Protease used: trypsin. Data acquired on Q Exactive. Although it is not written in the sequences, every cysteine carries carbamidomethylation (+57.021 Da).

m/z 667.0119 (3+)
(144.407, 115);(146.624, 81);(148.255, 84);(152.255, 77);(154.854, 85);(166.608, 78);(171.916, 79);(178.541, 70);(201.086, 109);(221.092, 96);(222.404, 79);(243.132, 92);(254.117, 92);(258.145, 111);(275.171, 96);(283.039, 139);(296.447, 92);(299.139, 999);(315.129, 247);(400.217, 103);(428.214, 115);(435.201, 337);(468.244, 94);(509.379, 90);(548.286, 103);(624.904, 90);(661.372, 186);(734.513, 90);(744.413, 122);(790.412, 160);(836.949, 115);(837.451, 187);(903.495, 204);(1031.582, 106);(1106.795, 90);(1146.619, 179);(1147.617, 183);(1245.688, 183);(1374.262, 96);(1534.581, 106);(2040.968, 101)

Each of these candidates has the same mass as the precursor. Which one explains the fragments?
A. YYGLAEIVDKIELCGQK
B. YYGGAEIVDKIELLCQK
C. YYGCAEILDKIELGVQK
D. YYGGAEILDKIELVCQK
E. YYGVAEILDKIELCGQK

YYGGAEIVDKIELLCQK, labeled B. Per candidate, the matched b and y ions number 2 for A, 11 for B, 2 for C, 5 for D and 2 for E.

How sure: 99%
Identified fragments: int. AE 201.086, int. YG 221.092, int. EI 243.132, y2-NH3 258.145, y2 275.171, a2 299.139, int. GGAE 315.129, y3 435.201, y4 548.286, y5 661.372, y12^2 744.413, y6 790.412, y15^2 836.949, y15^2 isotope 837.451, y7 903.495, y8 1031.582, y9 1146.619, y9 isotope 1147.617, y10 1245.688